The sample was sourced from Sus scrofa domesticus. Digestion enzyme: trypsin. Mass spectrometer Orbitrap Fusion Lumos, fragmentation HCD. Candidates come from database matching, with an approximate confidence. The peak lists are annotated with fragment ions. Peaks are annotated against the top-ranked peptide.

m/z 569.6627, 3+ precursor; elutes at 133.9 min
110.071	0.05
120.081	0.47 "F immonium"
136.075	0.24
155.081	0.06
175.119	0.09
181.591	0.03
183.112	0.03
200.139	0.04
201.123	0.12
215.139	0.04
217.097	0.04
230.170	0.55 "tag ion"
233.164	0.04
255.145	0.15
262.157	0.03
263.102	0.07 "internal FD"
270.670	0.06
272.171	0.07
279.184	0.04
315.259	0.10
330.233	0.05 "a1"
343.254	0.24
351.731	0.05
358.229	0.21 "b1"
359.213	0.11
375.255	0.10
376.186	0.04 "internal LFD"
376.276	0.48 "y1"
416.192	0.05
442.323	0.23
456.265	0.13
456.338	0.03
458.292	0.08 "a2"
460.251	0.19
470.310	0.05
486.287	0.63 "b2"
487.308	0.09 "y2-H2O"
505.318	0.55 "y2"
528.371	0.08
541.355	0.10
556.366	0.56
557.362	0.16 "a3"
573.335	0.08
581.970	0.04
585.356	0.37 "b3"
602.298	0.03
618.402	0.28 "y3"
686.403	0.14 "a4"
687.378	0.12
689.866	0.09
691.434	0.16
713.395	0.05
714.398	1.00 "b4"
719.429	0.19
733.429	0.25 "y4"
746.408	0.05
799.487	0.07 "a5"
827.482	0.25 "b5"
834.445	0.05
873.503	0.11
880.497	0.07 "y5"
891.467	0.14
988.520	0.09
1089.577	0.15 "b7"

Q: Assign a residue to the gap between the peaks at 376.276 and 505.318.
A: With a residue mass of 129.043, glutamate (E) matches the gap of 129.042.

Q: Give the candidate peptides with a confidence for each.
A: (+229.16)-QQVELFDLEK(+229.16)
How sure: 99%
Probably co-isolated: (+229.16)-LVNYPGFNISTPR (3+), giving y1 175.119, y2 272.171, b2 442.323, y4 460.251, b3 556.366, y5 573.335, y6 687.378, b4 719.429, y7 834.445, b6 873.503, y8 891.467, y9 988.520